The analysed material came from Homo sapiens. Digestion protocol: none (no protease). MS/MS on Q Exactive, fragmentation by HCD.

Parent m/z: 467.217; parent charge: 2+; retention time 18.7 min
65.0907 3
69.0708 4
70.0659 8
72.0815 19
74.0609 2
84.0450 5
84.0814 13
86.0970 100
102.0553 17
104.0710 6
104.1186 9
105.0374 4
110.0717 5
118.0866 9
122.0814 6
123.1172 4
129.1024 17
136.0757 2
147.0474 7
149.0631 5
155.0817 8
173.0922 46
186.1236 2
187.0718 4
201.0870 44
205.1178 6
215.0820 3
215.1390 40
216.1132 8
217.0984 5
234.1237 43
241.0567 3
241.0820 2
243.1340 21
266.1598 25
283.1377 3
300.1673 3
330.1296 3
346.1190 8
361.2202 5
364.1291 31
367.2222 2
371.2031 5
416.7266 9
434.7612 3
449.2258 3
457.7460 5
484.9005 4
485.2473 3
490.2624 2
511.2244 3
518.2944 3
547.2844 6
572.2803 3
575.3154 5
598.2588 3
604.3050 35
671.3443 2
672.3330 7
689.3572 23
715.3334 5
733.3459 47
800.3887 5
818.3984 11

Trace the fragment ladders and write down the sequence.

The neutral mass is 932.419 Da for the 2+ precursor at m/z 467.217.

y ladder from the C-terminus, baseline water + proton = 19.018:
y1 118.0866: +99.0688 = V
y2 205.1178: +87.0312 = S
y3 361.2202: +156.1024 = R
y4 490.2624: +129.0422 = E
y5 547.2844: +57.0220 = G
y6 604.3050: +57.0206 = G
y7 733.3459: +129.0409 = E
Delta (MH+ - last y): 200.08 = maybe A + E, or C + P; order not shown

The b ladder begins at 1.007 (a proton) and is read from the N-terminus:
b2 201.0870: +200.0797 = maybe A + E, or C + P; order not shown
b3 330.1296: +129.0426 = E

Partial sequence: [200.0797]EGGERSV.

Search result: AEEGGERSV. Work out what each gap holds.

The gap of 200.0797 is AE, calculated 200.080.
Its calculated mass is 932.420 Da, and the precursor gives 932.419.

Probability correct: 0.99
Labelled peaks: y7 733.3459, a2 173.0922, b2 201.0870, y6 604.3050, imm V 72.0815, imm E 102.0553, y1 118.0866, y5 547.2844, y2 205.1178, imm E-H2O 84.0450, y7-H2O 715.3334, y3 361.2202, b3 330.1296, y4 490.2624